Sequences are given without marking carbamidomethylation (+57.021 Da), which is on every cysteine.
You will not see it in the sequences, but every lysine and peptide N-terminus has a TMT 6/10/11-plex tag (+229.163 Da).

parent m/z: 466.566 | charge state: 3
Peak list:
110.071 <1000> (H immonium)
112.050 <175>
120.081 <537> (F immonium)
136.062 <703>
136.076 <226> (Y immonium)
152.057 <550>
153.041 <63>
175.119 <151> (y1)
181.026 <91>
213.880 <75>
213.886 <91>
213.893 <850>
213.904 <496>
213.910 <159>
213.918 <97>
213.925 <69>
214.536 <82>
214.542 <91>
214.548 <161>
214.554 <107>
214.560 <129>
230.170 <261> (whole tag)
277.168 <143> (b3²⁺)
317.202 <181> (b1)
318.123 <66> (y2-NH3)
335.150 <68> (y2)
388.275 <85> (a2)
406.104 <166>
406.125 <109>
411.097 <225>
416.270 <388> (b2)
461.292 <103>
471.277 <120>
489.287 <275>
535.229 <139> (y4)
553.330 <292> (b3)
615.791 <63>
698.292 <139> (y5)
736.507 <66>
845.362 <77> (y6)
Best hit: SVHFYAECR
Assignment confidence: confident, 99%
Other candidates: none found
Mods: only the fixed ones | Calculated mass: 1396.6761 Da | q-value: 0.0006 | Stretches of unproven order: A6-E7

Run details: The sample was obtained from Homo sapiens. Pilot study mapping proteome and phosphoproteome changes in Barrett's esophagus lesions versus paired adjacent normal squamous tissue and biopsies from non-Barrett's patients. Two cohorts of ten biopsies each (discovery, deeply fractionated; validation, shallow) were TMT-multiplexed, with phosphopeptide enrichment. Sample details: material: esophageal biopsy; multiplexed: Barrett's esophagus, paired adjacent normal and non-Barrett's control biopsies. Proteolysis: trypsin. Spectrometer: Q Exactive HF-X. Fragment peaks have been charge-reduced to 1+ wherever their charge could be determined.